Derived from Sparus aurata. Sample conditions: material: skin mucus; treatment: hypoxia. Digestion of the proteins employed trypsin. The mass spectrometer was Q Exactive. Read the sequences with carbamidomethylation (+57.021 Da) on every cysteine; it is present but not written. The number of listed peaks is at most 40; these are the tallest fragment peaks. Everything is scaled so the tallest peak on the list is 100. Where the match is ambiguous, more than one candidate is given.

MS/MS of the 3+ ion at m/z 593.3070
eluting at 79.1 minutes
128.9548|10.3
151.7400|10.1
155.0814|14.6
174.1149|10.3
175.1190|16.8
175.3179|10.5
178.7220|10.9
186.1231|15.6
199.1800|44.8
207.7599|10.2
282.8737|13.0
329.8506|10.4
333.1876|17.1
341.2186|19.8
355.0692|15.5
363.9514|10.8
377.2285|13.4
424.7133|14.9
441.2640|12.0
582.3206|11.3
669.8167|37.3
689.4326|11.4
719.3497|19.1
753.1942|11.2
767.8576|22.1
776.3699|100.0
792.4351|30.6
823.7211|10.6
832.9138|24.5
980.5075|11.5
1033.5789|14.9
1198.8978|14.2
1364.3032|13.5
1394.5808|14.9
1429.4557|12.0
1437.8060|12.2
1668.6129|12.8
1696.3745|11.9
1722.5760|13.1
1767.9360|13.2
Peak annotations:
175.1190,y1+ +R
333.1876,y3+ +GT
424.7133,y7++
669.8167,y11++
719.3497,y12++ +V
776.3699,y13++ +N
832.9138,y14++ +L
341.2186,b3+ +ILN
767.8576,y13-NH3++
199.1800,a2+
ID: ILNVFEVDRETEGTR (prob. 0.99)
Modified residues: none; Monoisotopic mass: 1776.9006 Da; Precursor error: -0.8 ppm; Explained intensity: 45%; Cleavages seen: 7 of 14; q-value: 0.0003; From protein: Poly [ADP-ribose] polymerase (PARP3, A0A671UE98); Protein's organism: Sparus aurata; Precursor neutral mass: 1776.899 Da